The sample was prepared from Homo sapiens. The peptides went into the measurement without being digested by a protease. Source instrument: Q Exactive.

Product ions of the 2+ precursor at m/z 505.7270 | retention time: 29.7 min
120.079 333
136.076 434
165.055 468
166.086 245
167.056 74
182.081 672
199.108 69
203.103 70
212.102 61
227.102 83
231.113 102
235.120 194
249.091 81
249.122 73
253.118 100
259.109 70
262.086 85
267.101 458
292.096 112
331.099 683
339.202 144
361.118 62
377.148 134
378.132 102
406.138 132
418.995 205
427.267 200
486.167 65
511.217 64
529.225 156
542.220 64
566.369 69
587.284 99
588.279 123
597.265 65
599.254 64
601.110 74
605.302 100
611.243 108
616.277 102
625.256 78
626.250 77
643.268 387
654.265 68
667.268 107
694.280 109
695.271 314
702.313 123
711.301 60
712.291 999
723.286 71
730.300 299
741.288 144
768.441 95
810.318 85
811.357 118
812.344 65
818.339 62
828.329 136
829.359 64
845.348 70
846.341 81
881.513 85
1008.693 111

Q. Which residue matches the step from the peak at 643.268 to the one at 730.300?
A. Between the peaks lies a gap of 87.032, matching serine (S), for which the residue mass is 87.032.

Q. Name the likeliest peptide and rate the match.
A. TPESNNSVY
Conf.: 0.99
Alternatives: none

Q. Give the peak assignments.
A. immonium Y 136.076 | y1 182.081 | b2 199.108 | b5-H2O 511.217 | b5 529.225 | int PESNN 542.220 | b6-H2O 625.256 | b6 643.268 | b7-H2O 712.291 | b7 730.300 | b8-H2O 811.357 | y7 812.344

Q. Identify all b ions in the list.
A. b2, b5, b6 and b7.

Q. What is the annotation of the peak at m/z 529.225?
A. For m/z 529.225, the assignment is b5: the first 5 residues (TPESN), charge 1+.

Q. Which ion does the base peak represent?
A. m/z: 712.291 | Ion: b7-H2O | Description: the first 7 residues (TPESNNS), charge 1+ after loss of water